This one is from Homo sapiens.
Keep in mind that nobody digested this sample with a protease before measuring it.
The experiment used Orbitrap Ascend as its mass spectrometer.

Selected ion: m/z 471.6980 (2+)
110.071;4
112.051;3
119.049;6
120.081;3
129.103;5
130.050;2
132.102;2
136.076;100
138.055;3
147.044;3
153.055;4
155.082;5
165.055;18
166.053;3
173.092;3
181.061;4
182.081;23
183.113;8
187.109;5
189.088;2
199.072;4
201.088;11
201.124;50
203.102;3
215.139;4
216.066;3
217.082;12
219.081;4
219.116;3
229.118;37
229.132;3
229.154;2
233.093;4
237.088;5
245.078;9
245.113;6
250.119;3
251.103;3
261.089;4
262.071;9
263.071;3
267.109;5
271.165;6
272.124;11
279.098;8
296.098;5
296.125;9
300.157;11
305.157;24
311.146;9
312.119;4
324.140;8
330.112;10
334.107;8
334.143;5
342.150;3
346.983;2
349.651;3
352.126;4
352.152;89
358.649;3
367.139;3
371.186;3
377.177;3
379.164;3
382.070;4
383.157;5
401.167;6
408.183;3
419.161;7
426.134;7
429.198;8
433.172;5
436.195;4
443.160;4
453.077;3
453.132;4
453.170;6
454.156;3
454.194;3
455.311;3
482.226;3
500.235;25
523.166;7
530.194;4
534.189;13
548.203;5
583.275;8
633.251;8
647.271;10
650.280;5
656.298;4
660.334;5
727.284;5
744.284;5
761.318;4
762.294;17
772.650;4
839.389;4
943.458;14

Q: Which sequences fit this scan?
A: VEAEAM[+15.9949]NY
Est. probability: 0.99

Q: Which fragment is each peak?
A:
136.076	imm(Y)
182.081	y1
201.124	a2
229.118	b2
272.124	internal AEA
279.098	y2-NH3
296.125	y2
300.157	b3
379.164	y3-CH4SO
401.167	internal EAEA
419.161	internal AEAM[+15.9949]
426.134	y3-NH3
429.198	b4
443.160	y3
482.226	b5-H2O
500.235	b5
583.275	b6-CH4SO
647.271	b6
650.280	y6-CH4SO
744.284	b7-NH3
761.318	b7

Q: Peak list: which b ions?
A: b2, b3, b4, b5, b6 and b7.